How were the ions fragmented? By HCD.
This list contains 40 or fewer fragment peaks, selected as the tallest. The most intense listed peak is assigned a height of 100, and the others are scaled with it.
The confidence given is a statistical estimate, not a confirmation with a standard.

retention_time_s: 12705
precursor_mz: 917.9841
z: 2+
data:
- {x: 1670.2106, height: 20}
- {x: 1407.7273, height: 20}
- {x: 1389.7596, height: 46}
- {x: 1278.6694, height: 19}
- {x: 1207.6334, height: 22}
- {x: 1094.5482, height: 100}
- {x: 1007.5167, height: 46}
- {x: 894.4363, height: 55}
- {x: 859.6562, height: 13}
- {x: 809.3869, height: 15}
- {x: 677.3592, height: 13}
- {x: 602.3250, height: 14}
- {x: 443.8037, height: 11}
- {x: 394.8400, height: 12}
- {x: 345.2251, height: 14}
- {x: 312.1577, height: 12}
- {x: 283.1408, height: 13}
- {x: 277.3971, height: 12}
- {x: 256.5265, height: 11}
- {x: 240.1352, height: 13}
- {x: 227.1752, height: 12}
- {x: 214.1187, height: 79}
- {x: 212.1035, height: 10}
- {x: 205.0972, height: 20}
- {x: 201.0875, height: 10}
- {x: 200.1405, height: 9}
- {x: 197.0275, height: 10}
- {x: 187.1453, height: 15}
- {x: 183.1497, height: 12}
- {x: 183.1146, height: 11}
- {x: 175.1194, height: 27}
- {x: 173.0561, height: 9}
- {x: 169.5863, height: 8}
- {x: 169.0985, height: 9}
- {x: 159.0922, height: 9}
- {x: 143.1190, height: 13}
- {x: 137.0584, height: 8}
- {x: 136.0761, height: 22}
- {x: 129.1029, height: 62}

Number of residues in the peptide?
Residue count: 16.

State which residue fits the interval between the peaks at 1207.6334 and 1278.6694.
Gap 71.0360: alanine (A), residue mass 71.0371.

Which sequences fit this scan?
1. VNLTEALSLYEEQLGR (very high)

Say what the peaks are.
136.0761 immonium Y, 175.1194 y1, 201.0875 internal-EA, 214.1187 b2, 345.2251 y3, 602.3250 y5, 894.4363 y7, 1007.5167 y8, 1094.5482 y9, 1207.6334 y10, 1278.6694 y11

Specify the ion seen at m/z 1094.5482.
The m/z 1094.5482 peak is y9, meaning the last 9 residues (SLYEEQLGR), charge 1+.

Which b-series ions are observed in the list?
b2.

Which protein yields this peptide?
Spermine synthase (SMS, P52788), residues 319 to 334.